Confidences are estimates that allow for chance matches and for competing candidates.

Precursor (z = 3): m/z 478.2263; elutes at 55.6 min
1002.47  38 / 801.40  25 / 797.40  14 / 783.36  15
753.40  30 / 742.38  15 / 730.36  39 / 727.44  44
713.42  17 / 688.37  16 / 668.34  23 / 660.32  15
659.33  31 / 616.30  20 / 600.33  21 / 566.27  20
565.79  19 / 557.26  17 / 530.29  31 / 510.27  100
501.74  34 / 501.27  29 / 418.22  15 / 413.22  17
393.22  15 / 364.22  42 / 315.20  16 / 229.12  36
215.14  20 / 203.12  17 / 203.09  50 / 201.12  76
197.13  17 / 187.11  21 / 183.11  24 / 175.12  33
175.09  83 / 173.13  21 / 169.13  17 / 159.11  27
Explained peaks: 175.12: y1 +R; 393.22: y3 +FA; 530.29: y4 +H; 659.33: y5 +E; 730.36: y6 +A; 801.40: y7 +A; 1002.47: y9 +SN; 501.74: y9^2; 566.27: y10^2 +E; 203.09: b2 +AM; 557.26: y10-H2O^2; 175.09: a2
Proposed peptide: AMVESNAAEHFAR
Estimated confidence: confident
Mods: none; Error: +0.4 ppm; Explained intensity: 36%; Bonds covered: 9 of 12; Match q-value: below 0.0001; Protein: ATP synthase gamma chain (atpG, O67829); Protein positions: 232-244; Precursor neutral mass: 1431.657 Da

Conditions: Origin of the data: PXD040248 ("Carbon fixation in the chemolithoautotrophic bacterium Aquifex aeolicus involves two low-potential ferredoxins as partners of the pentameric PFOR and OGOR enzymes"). Source species: Aquifex aeolicus. The protease here was trypsin. The instrument in this experiment was Q Exactive; ions were fragmented by HCD.